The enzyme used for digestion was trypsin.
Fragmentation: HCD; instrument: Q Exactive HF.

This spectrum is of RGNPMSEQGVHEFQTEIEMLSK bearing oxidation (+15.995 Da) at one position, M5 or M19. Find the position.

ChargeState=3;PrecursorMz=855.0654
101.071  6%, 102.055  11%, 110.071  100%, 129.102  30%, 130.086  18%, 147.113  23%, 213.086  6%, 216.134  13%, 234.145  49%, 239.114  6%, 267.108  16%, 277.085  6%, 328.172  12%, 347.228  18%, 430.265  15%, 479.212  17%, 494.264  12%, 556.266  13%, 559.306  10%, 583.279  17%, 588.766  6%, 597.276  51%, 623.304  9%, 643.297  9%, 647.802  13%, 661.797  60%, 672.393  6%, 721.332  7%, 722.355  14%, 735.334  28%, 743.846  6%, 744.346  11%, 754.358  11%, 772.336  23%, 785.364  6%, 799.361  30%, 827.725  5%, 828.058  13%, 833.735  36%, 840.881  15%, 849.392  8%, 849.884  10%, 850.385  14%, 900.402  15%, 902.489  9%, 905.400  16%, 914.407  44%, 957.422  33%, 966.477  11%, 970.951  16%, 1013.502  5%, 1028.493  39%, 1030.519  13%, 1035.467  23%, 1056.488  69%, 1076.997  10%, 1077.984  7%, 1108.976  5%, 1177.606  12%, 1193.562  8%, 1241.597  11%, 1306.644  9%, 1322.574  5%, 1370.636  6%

What is seen for b(11)++ at 597.276, b(12)++ at 661.797 and b(10) at 1056.488 fits M19 and does not fit M5. Site = M19; peptide = RGNPMSEQGVHEFQTEIEM[+15.9949]LSK.

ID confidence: very strong
Assigned peaks: imm(Q) 101.07; imm(E) 102.06; imm(H) 110.07; y(1)-H2O 129.10; y(1)-NH3 130.09; y(1) 147.11; y(2)-H2O 216.13; y(2) 234.15; internal HE-CO 239.11; internal HE 267.11; internal EM[+15.9949] 277.09; b(3) 328.17; y(3) 347.23; y(4)-CH4SO 430.27; b(9)++ 479.21; y(4) 494.26; b(5) 556.27; y(5)-CH4SO 559.31; b(11)-NH3++ 588.77; b(11)++ 597.28; y(5) 623.30; b(6) 643.30; b(12)++ 661.80; y(6)-CH4SO 672.39; y(12)-CH4SO++ 722.36; b(13)++ 735.33; a(7) 744.35; y(12)++ 754.36; b(7) 772.34; b(14)++ 799.36; precursor-CH4SO+++ 833.74; b(15)-H2O++ 840.88; precursor-NH3+++ 849.39; b(15)++ 849.88; b(15)++ M+1 850.39; b(8) 900.40; b(16)-H2O++ 905.40; b(16)++ 914.41; b(9) 957.42; y(8) 966.48; b(17)++ 970.95; a(10) 1028.49; b(18)++ 1035.47; b(10) 1056.49; b(19)++ 1108.98; y(10)-CH4SO 1177.61; y(10) 1241.60; y(11)-CH4SO 1306.64; b(12) 1322.57; y(11) 1370.64